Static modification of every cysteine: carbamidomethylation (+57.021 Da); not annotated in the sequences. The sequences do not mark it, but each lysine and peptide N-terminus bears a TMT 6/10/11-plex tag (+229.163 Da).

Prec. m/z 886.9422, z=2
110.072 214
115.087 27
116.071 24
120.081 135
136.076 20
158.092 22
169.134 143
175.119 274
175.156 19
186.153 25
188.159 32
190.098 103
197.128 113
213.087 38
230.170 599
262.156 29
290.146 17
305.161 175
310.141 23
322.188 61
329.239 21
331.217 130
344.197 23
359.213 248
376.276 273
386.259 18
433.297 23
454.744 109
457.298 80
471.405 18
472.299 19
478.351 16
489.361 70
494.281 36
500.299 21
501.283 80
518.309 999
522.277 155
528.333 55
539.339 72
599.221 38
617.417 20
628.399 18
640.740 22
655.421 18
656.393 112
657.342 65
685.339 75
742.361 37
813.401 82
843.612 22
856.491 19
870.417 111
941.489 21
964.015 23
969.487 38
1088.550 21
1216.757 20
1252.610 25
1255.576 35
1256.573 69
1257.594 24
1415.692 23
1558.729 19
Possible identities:
* EYYGAGVNGDPVFR | firm, 99%
Monoisotopic mass: 1771.8732 Da
Error: -1.9 ppm
Explained intensity: 68%
Bonds covered: 10 of 13
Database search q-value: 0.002
Matched peaks:
120.081,imm(F)
136.076,imm(Y)
158.092,y1-17
169.134,internal PV-28
175.119,y1
197.128,internal PV
213.087,internal DP
230.170,cleaved tag
305.161,y2-17
322.188,y2
331.217,a1
344.197,internal PVF
359.213,b1
494.281,a2
500.299,y4-18
501.283,y4-17
518.309,y4
522.277,b2
657.342,a3
685.339,b3
742.361,b4
813.401,b5
870.417,b6
941.489,a7
969.487,b7
1088.550,y11
1255.576,b10

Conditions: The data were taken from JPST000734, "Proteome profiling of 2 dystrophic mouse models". Material from Mus musculus was analysed. Experimental condition: strain: C57BL/6 background; material: tibialis anterior muscle; health: mixed: healthy and Duchenne muscular dystrophy models; time: 80 weeks of age; multiplexed genotypes: wild type, mdx, mdx52 (3 mice each); fraction: IEF fraction 32. Digestion: trypsin. Acquired on Q Exactive with HCD.